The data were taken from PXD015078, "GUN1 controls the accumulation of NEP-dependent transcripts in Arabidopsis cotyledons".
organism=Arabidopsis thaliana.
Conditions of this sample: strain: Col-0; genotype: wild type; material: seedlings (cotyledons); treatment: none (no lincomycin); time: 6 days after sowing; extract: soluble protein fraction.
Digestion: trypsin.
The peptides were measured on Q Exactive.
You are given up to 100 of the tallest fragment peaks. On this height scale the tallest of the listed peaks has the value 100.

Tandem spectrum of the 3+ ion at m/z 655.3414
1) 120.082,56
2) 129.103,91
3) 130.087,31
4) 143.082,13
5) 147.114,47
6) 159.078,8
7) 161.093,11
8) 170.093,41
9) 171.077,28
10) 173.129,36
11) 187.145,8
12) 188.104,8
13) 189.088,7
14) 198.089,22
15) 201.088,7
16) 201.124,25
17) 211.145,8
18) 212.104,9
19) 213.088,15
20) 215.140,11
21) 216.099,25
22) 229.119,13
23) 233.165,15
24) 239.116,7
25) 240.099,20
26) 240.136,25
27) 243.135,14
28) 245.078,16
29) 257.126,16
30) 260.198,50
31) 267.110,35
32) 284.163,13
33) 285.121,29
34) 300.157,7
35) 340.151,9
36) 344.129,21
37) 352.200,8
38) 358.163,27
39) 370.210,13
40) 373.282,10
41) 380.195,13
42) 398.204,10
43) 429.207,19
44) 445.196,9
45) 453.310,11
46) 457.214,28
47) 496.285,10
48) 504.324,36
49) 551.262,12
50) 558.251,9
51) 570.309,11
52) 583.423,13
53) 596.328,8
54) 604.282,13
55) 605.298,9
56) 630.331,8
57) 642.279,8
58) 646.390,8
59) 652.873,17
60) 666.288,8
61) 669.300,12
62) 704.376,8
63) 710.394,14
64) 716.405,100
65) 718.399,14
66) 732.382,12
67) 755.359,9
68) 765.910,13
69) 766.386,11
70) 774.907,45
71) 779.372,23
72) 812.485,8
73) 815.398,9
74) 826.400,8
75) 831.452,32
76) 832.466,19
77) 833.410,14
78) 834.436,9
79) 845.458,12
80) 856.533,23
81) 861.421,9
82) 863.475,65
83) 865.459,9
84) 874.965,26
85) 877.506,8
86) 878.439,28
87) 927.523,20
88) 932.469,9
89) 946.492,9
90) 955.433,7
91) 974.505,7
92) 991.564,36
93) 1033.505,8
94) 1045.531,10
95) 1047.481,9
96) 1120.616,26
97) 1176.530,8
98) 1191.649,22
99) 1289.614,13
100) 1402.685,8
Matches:
1. GGTSIEDLAEKFPDMIIK - confident, 99%
Modified residues: none
Formula: C87H142N20O29S
Bond coverage: 13 of 17
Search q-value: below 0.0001
Neutral mass: 1963.002 Da
Stretches of unproven order: G1-T3, E6-D7, P13-D14
Fragment ions: y6+ = 716.41, y1-H2O+ = 129.10, y7+ = 863.48, imm F = 120.08, y2+ = 260.20, y1+ = 147.11, y13++ = 774.91, y4+ = 504.32, internal SI-CO = 173.13, y8+ = 991.56, y14++ = 831.45, y1-NH3+ = 130.09, b4-H2O+ = 285.12, internal TS-H2O = 171.08, internal PDMI = 457.21, internal IED = 358.16, y9+ = 1120.62, y15++ = 874.97, b3+ = 216.10, internal SI = 201.12, y10+ = 1191.65, b3-H2O+ = 198.09, internal PDM = 344.13, y11++ = 652.87, internal ED = 245.08, internal PD = 213.09, internal IE = 243.14, internal DL = 229.12, y7-H2O+ = 845.46, internal IE-CO = 215.14, y13-NH3++ = 766.39, internal TS-CO = 161.09, y3+ = 373.28, b5-H2O+ = 398.20, y8++ = 496.29, internal IED-H2O = 340.15, b8-H2O+ = 755.36, internal SIED = 445.20, b9-H2O+ = 826.40, a3+ = 188.10, internal GT = 159.08, b7-H2O+ = 642.28, y3++ = 187.15, y10++ = 596.33, internal TS = 189.09, internal AE = 201.09, b10-H2O+ = 955.43, internal DLA = 300.16